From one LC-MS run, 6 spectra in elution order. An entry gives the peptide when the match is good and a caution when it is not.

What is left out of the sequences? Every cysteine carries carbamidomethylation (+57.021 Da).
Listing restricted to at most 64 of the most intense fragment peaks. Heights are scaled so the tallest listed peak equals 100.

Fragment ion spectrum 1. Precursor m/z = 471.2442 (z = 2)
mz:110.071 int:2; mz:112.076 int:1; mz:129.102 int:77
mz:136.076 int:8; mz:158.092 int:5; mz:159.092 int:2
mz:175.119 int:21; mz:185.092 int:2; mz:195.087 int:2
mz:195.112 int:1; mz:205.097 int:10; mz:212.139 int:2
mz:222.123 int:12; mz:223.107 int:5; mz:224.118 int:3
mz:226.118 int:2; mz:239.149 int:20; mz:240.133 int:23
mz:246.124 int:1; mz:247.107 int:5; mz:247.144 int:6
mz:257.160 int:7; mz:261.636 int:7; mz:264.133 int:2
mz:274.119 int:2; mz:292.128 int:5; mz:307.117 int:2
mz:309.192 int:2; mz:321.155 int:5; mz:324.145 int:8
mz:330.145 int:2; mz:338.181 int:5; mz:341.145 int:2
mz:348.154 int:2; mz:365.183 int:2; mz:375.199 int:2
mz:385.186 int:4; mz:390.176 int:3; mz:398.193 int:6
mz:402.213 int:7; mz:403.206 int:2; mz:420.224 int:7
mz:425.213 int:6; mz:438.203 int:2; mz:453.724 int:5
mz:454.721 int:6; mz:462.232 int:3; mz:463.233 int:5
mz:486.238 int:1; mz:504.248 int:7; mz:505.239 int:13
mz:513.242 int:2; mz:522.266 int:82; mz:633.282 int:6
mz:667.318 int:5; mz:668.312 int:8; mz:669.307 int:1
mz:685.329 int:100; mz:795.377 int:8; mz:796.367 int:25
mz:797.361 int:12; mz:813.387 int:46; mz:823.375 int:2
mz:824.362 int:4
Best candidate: KQYPSYR
Chance of being right: 0.99
Error: -3.0 ppm
Share of listed intensity explained: 65%
Backbone bonds with an ion: 6 of 6
Organism: Homo sapiens
Peak annotations:
immonium Y: 136.076
y(1)-NH3+: 158.092
y(1)+: 175.119
int. PS: 185.092
b(2)-H2O+: 239.149
b(2)-NH3+: 240.133
b(2)+: 257.160
y(4)++: 261.636
int. QY-CO: 264.133
int. QY: 292.128
y(2)-NH3+: 321.155
int. YPS-H2O: 330.145
y(2)+: 338.181
int. YPS: 348.154
y(6)-H2O++: 398.193
b(3)-H2O+: 402.213
b(3)+: 420.224
y(3)+: 425.213
y(4)-NH3+: 505.239
y(4)+: 522.266
y(5)-H2O+: 667.318
y(5)+: 685.329
y(6)-H2O+: 795.377
y(6)-NH3+: 796.367
y(6)+: 813.387

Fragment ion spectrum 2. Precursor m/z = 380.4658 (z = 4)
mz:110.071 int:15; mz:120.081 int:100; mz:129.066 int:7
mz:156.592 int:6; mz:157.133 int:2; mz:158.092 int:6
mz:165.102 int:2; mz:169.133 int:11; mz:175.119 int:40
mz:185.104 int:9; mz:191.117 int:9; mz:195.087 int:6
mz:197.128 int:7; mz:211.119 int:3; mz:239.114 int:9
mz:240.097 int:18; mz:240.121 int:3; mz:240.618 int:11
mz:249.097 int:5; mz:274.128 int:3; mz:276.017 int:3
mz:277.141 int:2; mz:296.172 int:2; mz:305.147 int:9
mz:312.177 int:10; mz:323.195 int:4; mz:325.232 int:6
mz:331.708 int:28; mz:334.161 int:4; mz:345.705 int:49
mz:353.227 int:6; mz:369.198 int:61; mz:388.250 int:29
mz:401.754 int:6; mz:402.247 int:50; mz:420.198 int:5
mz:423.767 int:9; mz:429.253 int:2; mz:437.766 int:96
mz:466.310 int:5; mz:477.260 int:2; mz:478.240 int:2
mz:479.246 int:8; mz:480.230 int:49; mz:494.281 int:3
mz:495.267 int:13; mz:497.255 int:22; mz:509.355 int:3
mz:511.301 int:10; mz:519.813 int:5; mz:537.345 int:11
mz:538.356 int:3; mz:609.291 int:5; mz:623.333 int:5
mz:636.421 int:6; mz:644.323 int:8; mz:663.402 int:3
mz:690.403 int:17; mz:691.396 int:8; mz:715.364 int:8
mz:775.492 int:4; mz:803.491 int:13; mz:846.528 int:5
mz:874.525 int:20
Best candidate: (-17.03)-QQVRPVIAFQGHR
Chance of being right: 0.90
Error: +8.3 ppm
Share of listed intensity explained: 48%
Backbone bonds with an ion: 8 of 12
Organism: Homo sapiens
Peak annotations:
immonium H: 110.071
immonium F: 120.081
y(2)++: 156.592
y(1)-NH3+: 158.092
int. PV-CO: 169.133
y(1)+: 175.119
y(3)++: 185.104
int. GH: 195.087
int. PV: 197.128
b(2)+: 240.097
y(4)-NH3++: 240.618
y(2)+: 312.177
int. VRP: 353.227
y(3)+: 369.198
b(8)-H2O++: 429.253
int. RPVI: 466.310
b(4)-H2O+: 477.260
b(4)-NH3+: 478.240
y(4)-H2O+: 479.246
y(4)-NH3+: 480.230
b(4)+: 495.267
y(4)+: 497.255
y(5)+: 644.323
y(6)+: 715.364

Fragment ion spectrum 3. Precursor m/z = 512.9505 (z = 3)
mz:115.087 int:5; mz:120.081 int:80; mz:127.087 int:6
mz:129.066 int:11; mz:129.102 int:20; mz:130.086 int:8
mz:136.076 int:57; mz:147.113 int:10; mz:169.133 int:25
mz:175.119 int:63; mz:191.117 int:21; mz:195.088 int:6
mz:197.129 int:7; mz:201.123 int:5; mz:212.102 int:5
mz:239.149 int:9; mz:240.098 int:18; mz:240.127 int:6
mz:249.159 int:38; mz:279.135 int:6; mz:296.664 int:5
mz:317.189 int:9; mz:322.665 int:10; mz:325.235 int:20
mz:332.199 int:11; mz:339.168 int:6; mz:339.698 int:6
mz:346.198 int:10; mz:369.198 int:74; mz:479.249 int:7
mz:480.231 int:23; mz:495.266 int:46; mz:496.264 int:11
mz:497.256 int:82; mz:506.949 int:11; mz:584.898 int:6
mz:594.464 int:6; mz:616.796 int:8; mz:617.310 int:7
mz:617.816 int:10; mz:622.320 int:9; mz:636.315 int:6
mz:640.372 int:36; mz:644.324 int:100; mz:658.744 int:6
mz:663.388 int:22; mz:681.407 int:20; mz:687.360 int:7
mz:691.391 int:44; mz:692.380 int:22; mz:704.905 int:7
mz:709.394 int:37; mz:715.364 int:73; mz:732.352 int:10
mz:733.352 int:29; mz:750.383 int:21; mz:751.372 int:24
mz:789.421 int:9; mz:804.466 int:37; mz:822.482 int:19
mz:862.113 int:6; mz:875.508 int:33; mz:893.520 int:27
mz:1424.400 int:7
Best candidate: Q(+0.98)QVRPVIAFQGHR
Chance of being right: 0.65
Runners-up: QQ(+0.98)VRPVIAFQGHR (prob. 0.30)
These differ only in where the modification sits.
Organism: Homo sapiens
Peak annotations, assuming the first:
immonium F: 120.081
int. PV-CO: 169.133
y(1)+: 175.119
int. GH: 195.088
int. PV: 197.129
b(2)-H2O+: 240.098
b(5)-H2O++: 296.664
y(5)++: 322.665
b(3)-H2O+: 339.168
b(6)-H2O++: 346.198
y(3)+: 369.198
y(4)-H2O+: 479.249
y(4)-NH3+: 480.231
b(4)-H2O+: 495.266
y(4)+: 497.256
prec-H2O+++: 506.949
y(11)++: 640.372
y(5)+: 644.324
a(6)+: 681.407
b(6)-H2O+: 691.391
b(6)+: 709.394
y(6)+: 715.364
b(7)-H2O+: 804.466
b(7)+: 822.482
b(8)-H2O+: 875.508
b(8)+: 893.520

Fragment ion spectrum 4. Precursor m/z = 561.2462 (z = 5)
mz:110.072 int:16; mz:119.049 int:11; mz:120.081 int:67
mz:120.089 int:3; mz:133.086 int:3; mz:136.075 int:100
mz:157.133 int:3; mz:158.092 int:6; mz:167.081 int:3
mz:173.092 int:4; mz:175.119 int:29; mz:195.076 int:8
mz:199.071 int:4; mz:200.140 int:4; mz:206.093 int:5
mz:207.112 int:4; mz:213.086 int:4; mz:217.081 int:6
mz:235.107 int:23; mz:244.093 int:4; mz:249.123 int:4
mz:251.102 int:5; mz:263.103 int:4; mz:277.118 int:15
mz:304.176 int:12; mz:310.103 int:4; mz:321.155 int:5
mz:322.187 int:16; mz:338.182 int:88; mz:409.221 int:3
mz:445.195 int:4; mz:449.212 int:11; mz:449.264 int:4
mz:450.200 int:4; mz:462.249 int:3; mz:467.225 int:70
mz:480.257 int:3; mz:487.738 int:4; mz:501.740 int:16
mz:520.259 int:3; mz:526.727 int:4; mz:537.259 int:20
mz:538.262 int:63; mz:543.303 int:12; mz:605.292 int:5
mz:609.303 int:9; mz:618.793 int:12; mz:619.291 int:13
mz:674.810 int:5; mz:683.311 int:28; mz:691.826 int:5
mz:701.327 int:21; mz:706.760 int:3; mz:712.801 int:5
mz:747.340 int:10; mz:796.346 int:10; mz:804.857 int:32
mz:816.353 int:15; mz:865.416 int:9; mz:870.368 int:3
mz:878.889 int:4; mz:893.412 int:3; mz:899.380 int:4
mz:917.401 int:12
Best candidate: AIHSAEQQHAYEQDFETDYAEYR with an M+1 precursor
Chance of being right: 0.90
Share of listed intensity explained: 87%
Backbone bonds with an ion: 18 of 22
Organism: Homo sapiens
Peak annotations:
immonium H: 110.072
immonium F: 120.081
immonium Y: 136.075
a(2)+: 157.133
y(1)-NH3+: 158.092
y(1)+: 175.119
int. TD-H2O: 199.071
int. AY-CO: 207.112
int. TD: 217.081
int. AY: 235.107
int. QD: 244.093
int. FE-CO: 249.123
int. DF: 263.103
int. FE: 277.118
b(3)-H2O+: 304.176
y(2)-NH3+: 321.155
b(3)+: 322.187
y(2)+: 338.182
b(4)+: 409.221
y(3)-H2O+: 449.212
y(3)-NH3+: 450.200
b(5)-H2O+: 462.249
y(3)+: 467.225
b(5)+: 480.257
b(9)++: 501.740
b(10)++: 537.259
y(4)+: 538.262
b(6)+: 609.303
b(11)++: 618.793
b(11)++ isotope: 619.291
b(12)++: 683.311
y(5)+: 701.327
b(13)++: 747.340
b(14)-NH3++: 796.346
b(14)++: 804.857
y(6)+: 816.353
b(8)+: 865.416
y(7)-H2O+: 899.380
y(7)+: 917.401

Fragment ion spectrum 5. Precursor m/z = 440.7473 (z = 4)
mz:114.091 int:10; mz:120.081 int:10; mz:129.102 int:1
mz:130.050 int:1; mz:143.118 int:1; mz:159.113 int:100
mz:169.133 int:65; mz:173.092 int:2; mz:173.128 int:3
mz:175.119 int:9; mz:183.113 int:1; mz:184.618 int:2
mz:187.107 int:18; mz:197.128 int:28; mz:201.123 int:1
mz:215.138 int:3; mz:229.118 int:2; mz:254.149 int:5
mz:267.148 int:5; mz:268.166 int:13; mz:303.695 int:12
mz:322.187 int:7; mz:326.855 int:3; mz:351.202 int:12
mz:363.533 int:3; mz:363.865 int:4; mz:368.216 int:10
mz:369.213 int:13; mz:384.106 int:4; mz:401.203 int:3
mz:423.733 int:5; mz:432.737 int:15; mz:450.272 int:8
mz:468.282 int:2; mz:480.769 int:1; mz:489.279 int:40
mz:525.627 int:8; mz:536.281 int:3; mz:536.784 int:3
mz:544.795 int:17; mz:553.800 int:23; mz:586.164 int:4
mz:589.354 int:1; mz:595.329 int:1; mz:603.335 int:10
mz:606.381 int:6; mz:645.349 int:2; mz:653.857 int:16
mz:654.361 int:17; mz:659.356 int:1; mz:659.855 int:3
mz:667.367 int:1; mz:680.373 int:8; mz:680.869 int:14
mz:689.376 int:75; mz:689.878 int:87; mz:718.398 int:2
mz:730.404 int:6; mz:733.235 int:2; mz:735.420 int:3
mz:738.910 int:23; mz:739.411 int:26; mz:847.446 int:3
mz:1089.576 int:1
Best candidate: SVPVATVELEEKRFR
Chance of being right: 0.99
Error: -1.6 ppm
Share of listed intensity explained: 88%
Backbone bonds with an ion: 12 of 14
Organism: Homo sapiens
Peak annotations:
immonium F: 120.081
a(2)+: 159.113
int. VP-CO: 169.133
int. AT: 173.092
int. TV-CO: 173.128
y(1)+: 175.119
int. TV-H2O: 183.113
b(2)+: 187.107
int. VP: 197.128
int. TV: 201.123
int. VE: 229.118
int. PVA: 268.166
y(4)++: 303.695
y(2)+: 322.187
y(5)++: 368.216
int. PVAT: 369.213
int. ATVE: 401.203
y(6)-H2O++: 423.733
y(6)++: 432.737
int. PVATV: 468.282
y(7)-NH3++: 480.769
y(7)++: 489.279
y(8)-H2O++: 544.795
y(8)++: 553.800
y(4)-NH3+: 589.354
y(9)++: 603.335
y(4)+: 606.381
y(10)-NH3++: 645.349
y(10)++: 653.857
y(10)++ isotope: 654.361
y(11)-H2O++: 680.373
y(11)-NH3++: 680.869
y(11)++: 689.376
y(11)++ isotope: 689.878
y(5)-NH3+: 718.398
y(12)-NH3++: 730.404
y(5)+: 735.420
y(12)++: 738.910
y(12)++ isotope: 739.411
y(6)-NH3+: 847.446
y(8)-NH3+: 1089.576

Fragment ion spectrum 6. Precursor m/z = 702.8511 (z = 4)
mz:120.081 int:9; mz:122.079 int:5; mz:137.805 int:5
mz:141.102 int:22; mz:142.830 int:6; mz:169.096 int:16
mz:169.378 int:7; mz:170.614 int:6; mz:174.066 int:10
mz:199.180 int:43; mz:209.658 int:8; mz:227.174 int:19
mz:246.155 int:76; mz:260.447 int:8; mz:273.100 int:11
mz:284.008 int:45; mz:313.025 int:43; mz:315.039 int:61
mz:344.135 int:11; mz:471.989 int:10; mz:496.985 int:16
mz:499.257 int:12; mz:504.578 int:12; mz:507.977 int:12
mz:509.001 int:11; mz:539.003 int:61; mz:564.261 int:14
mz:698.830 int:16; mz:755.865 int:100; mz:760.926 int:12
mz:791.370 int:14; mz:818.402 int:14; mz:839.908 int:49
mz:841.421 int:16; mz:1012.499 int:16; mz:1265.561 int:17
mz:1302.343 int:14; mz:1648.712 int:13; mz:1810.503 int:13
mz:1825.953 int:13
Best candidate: LIIWAAM(+15.99)DSIPAPSSVQGHNLTEDAR
Chance of being right: 0.90
Error: -5.7 ppm
Share of listed intensity explained: 43%
Backbone bonds with an ion: 6 of 25
Organism: Homo sapiens
Peak annotations:
int. PA-CO: 141.102
int. PA: 169.096
a(2)+: 199.180
b(2)+: 227.174
y(2)+: 246.155
y(13)-NH3++: 698.830
y(14)++: 755.865
y(15)++: 791.370
y(7)+: 818.402
y(16)++: 839.908

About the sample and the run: This one is from Homo sapiens. Cleaved with trypsin. Fragmentation by HCD.